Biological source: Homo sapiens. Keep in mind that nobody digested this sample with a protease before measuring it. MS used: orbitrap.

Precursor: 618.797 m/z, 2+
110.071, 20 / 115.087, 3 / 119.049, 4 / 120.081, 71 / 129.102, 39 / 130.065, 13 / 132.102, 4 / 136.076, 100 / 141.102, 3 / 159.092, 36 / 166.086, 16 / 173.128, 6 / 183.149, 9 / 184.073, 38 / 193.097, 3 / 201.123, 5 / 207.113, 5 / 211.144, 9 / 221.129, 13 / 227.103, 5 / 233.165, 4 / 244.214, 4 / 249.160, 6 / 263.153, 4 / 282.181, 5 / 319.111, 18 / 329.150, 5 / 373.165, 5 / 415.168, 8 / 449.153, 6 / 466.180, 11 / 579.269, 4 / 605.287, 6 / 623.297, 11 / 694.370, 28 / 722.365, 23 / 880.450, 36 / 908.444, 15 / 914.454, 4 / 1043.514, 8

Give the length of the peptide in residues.
9 residues.

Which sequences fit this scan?
RYAMTVWYF [0.99]

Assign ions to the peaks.
* 120.081 = imm F
* 136.076 = imm Y
* 159.092 = imm W
* 166.086 = y(1)
* 173.128 = int TV-CO
* 201.123 = int TV
* 329.150 = y(2)
* 605.287 = b(5)-H2O
* 623.297 = b(5)
* 694.370 = a(6)
* 722.365 = b(6)
* 880.450 = a(7)
* 908.444 = b(7)

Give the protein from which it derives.
Prolyl hydroxylase EGLN3 (EGLN3, Q9H6Z9), residues 205 to 213.

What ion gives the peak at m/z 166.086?
The peak at m/z 166.086 belongs to y(1), i.e. the last residue (F), charge 1+.

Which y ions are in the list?
y1 and y2.